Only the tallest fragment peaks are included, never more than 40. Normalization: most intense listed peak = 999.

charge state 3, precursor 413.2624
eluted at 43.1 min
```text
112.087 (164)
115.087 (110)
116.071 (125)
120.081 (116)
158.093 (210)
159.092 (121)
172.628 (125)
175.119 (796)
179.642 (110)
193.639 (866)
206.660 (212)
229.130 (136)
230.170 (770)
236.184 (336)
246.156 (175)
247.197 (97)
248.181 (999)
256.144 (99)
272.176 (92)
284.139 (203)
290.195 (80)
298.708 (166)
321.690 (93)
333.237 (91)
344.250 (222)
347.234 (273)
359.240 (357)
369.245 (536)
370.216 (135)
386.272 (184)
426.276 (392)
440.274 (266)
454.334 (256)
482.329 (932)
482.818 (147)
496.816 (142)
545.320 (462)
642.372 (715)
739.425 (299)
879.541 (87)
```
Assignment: (+229.16)-RLPPWLAR (99%)
Modifications: a TMT 6/10/11-plex tag on the N-terminus
Elemental formula: C56[13C]4H97N16[15N]O11
Monoisotopic mass: 1236.7658 Da
Precursor mass error: -0.3 ppm
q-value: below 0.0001
Source protein: Cbb3-type cytochrome oxidase subunit 1-like (Synpcc7942_0202, Q31RT5)
Organism: Synechococcus elongatus
Residues the ladder does not order: none
Assignments:
112.087: imm. R-NH3
158.093: y1-NH3
159.092: imm. W
175.119: y1
193.639: b1++
229.130: y2-NH3
230.170: tag ion
246.156: y2
256.144: PW-CO internal
284.139: PW internal
290.195: b3-NH3++
298.708: b3++
321.690: y5++
347.234: b4++
359.240: y3
370.216: y6++
386.272: b1
440.274: b5++
482.329: b2-NH3
496.816: b6++
545.320: y4
642.372: y5
739.425: y6
879.541: b5

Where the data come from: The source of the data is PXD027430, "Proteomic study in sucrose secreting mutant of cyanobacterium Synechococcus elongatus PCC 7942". Sample origin: Synechococcus elongatus PCC 7942 = FACHB-805. Recorded for this sample: strain: PCC 7942. Protease used: trypsin. Data acquired on Q Exactive HF.